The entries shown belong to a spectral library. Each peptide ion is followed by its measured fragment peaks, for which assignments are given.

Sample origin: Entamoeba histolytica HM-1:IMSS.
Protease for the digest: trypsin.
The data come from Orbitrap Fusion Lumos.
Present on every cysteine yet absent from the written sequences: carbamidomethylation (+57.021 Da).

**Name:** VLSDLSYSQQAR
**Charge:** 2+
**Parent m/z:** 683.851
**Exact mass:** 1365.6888
ProductMz              RelativeIntensity (%)  annotation
147.113                21
169.097                7
173.128                9                      int(LS-CO)
175.119                14                     y1
185.165                75                     a2
197.128                13
201.123                15                     int(LS)
213.160                34                     b2
215.139                66
225.123                12
240.135                6
243.134                51
244.213                11
262.139                12
299.171                6
316.150                17                     int(LSD)
375.225                6
404.251                9
415.219                11                     b4
446.262                9
482.243                6
589.305                27                     y5
620.268                8
648.320                10
652.296                8
752.368                38                     y6
808.349                9
809.351                13
839.399                81                     y7
922.390                8
923.395                16
952.483                32                     y8
992.409                6
993.401                7
1009.424               27
1010.427               66
1067.510               25                     y9
1123.511               21
1154.542               100                    y10
1267.626               8                      y11
Confidence: 0.99

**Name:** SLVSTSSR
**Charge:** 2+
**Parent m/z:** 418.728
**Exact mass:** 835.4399
ProductMz              RelativeIntensity (%)  annotation
102.055                5
110.071                9
112.087                4                      R-NH3 immonium
114.102                4
115.086                4
120.081                100
129.102                32
130.086                10
136.076                8
141.102                5
147.113                21
149.023                13
158.092                6                      y1-NH3
173.128                70                     a2
175.119                21                     y1
201.123                30                     b2
217.097                7
235.108                7
244.213                14
259.141                4
262.138                10
263.102                4
267.116                10
360.199                6
401.215                6
409.724                5                      parent-H2O++
426.725                4
427.165                5
450.229                10                     y4
462.246                8
473.284                5
537.262                45                     y5
542.192                4
559.248                4
560.300                5
573.268                20
636.267                4
636.330                48                     y6
688.296                33
707.369                12
Confidence: 0.99